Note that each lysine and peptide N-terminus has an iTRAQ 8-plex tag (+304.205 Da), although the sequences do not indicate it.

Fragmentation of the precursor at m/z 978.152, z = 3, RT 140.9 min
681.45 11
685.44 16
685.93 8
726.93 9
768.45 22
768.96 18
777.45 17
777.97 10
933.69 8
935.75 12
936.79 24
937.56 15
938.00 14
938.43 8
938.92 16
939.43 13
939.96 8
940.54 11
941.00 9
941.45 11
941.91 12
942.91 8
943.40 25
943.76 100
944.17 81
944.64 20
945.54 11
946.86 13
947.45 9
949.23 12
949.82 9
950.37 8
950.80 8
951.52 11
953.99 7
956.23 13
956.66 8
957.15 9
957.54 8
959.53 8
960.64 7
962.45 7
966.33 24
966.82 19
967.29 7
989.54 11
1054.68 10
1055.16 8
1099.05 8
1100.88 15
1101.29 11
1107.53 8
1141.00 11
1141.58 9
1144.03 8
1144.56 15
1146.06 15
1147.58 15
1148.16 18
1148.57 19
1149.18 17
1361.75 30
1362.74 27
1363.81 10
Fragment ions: 777.45 is y7, 989.54 is y9 +PD, 1361.75 is y12 +PQF, 681.45 is y12++, 956.66 is b6, 685.44 is b10++, 1144.03 is b18++, 939.43 is b6-NH3, 1362.74 is y12 isotope
Proposed peptide: GHN(deam)GWVTQIATTPQFPDMILSASR (0.40) or something else (0.60)
Precursor neutral mass: 2931.434 Da

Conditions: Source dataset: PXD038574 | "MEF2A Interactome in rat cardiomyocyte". Source organism: Rattus norvegicus. enzyme=trypsin. Acquisition details: instrument Orbitrap Fusion, fragmentation CID. Fragment tolerance: 0.5 m/z.